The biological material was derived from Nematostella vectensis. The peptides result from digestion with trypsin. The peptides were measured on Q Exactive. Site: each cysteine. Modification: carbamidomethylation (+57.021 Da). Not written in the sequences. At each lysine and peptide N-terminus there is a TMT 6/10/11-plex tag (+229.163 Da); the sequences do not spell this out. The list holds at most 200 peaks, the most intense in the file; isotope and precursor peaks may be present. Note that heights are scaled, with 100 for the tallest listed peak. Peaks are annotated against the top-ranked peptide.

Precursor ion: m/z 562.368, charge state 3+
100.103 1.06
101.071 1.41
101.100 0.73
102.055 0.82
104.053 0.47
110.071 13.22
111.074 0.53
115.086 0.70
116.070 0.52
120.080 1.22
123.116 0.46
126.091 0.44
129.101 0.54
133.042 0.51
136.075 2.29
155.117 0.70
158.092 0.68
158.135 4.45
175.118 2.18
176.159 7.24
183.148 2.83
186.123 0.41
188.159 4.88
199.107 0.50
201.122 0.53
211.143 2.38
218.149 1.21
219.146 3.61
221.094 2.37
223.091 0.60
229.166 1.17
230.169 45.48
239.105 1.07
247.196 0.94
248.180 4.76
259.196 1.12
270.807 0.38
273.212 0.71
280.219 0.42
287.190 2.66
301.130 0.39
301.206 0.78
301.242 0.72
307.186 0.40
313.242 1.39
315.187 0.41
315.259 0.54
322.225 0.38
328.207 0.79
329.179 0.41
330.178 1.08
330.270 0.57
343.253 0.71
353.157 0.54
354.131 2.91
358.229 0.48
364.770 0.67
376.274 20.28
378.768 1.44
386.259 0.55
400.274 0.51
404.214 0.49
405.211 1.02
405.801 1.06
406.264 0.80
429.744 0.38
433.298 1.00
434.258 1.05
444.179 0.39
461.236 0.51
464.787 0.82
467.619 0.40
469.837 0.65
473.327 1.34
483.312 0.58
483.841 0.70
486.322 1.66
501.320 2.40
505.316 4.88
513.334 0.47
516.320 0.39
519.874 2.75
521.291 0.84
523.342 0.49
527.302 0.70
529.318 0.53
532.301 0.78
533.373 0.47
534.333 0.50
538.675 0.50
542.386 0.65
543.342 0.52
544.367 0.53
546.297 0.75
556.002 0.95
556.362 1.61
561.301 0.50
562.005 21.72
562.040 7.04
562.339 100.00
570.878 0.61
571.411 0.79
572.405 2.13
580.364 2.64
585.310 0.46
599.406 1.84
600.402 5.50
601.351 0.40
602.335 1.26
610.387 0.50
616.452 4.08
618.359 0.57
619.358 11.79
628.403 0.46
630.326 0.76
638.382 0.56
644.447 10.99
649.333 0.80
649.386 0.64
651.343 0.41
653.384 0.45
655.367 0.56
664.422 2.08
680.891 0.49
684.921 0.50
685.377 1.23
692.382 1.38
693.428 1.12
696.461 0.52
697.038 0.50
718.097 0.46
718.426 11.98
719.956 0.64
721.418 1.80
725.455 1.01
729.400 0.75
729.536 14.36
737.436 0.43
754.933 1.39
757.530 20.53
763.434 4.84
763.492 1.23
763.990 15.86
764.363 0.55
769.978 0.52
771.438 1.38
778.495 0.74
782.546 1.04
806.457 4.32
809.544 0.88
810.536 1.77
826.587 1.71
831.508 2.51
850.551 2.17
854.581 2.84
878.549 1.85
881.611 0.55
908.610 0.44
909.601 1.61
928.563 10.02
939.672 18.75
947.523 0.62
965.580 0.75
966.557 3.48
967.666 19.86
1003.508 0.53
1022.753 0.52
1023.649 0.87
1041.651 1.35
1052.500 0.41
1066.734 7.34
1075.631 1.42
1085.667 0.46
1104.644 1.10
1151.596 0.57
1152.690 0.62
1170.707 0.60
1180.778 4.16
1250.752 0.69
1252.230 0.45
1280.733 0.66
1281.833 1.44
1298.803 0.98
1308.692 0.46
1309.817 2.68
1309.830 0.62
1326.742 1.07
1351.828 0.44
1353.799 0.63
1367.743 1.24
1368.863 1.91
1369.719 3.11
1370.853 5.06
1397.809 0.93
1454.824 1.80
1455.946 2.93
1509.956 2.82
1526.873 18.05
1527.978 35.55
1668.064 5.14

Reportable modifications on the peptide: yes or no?
No.

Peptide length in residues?
9 residues in total.

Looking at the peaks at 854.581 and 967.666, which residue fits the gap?
The spacing comes out at 113.085. That corresponds to leucine or isoleucine (L/I), residue mass 113.084.

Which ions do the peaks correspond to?
376.274 -> y1 | 505.316 -> y2 | 619.358 -> y3 | 718.426 -> y4 | 831.508 -> y5 | 928.563 -> y6 | 464.787 -> y6++ | 1041.651 -> y7 | 287.190 -> b1 | 644.447 -> b2 | 757.530 -> b3 | 854.581 -> b4 | 967.666 -> b5 | 1066.734 -> b6 | 1180.778 -> b7 | 1309.817 -> b8 | 601.351 -> y3-H2O | 602.335 -> y3-NH3 | 259.196 -> a1 | 616.452 -> a2 | 729.536 -> a3 | 826.587 -> a4 | 939.672 -> a5 | 556.362 -> precursor-H2O+++ | 102.055 -> immonium E | 230.169 -> whole tag

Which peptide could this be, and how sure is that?
1) GKLPIVNEK (confidence 99%)

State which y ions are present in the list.
y1, y2, y3, y4, y5, y6 and y7.

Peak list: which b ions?
b1, b2, b3, b4, b5, b6, b7 and b8.

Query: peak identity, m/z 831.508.
You are looking at y5 at m/z 831.508, which corresponds to the last 5 residues (IVNEK), charge 1+.

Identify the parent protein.
Inosine-5'-monophosphate dehydrogenase (NEMVEDRAFT_v1g177384, A7RG06), residues 207 to 215.